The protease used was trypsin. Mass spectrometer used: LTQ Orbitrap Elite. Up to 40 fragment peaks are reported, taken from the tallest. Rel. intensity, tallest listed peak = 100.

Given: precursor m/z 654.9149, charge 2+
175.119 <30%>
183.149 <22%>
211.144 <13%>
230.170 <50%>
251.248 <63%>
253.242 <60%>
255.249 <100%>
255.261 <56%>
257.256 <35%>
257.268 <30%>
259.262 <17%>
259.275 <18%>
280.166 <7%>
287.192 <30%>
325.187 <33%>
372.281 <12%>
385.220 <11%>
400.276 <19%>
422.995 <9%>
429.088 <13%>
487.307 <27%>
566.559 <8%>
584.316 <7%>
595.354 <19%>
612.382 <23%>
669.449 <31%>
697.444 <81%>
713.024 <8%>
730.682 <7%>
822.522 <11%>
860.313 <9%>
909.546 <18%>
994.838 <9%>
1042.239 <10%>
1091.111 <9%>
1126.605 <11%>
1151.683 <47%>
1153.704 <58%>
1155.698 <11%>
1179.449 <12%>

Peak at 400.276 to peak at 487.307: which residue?
Difference 87.031, in line with serine (S) (residue mass 87.032).

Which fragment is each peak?
y1 = 175.119 | intact tag = 230.170 | b1 = 287.192 | internal PIN = 325.187 | a2 = 372.281 | y3-NH3 = 385.220 | b2 = 400.276 | b3 = 487.307 | y5-NH3 = 595.354 | y5 = 612.382 | a5 = 669.449 | b5 = 697.444 | y7 = 822.522 | y8 = 909.546

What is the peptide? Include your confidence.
{"[+229.1629]-GISPIPINLR": "high, 99%"}

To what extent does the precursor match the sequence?
The m/z calculates to 654.9137, so the error is +1.9 ppm.

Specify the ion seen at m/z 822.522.
You are looking at y7 at m/z 822.522, which corresponds to the last 7 residues (PIPINLR), charge 1+.

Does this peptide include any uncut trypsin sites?
No missed sites.

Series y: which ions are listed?
y1, y5, y7 and y8.